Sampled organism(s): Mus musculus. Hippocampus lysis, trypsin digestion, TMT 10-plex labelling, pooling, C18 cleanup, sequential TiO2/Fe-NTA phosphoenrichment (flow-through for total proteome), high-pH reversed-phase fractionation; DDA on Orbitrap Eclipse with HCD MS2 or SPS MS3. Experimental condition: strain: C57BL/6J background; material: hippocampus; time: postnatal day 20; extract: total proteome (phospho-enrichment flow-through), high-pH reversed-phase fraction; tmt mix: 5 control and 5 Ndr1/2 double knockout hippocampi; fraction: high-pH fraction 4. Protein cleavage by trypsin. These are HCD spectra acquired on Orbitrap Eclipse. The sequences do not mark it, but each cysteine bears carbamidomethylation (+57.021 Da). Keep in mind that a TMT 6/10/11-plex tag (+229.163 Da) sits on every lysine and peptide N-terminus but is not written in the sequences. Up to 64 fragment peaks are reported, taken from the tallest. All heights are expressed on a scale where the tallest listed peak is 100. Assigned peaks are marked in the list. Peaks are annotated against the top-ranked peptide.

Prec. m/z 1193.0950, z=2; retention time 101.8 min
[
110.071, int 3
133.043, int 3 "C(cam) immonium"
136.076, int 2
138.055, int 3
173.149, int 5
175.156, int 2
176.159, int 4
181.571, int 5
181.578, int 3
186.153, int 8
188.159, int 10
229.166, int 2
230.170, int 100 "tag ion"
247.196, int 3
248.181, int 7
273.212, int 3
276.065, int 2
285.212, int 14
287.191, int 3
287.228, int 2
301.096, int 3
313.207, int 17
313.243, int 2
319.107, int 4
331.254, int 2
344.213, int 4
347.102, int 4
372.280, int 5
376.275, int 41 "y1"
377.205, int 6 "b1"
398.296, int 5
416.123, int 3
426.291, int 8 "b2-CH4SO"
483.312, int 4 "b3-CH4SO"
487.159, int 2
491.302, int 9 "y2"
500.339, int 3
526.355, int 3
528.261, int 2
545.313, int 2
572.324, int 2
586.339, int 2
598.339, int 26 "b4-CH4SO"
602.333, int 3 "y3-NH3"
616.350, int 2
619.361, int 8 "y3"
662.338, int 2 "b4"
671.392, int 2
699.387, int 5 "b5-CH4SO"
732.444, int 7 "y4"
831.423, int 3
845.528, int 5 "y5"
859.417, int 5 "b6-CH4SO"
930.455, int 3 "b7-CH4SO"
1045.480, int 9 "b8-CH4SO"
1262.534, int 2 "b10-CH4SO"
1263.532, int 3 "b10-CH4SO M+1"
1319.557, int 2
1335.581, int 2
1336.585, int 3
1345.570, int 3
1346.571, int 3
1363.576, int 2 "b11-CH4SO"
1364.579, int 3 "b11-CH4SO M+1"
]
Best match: M[+15.9949]LGDTCADCGTILLQDK
P(correct): 0.90
Modified residues: oxidation on M1
Molecular formula: C93[13C]8H171N23[15N]2O34S3
Calculated monoisotopic mass: 2384.1791 Da
Share of listed intensity explained: 60%
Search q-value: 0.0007
Measured neutral mass: 2384.175 Da
Residues whose order the peaks leave open: L2-D4, T5-I12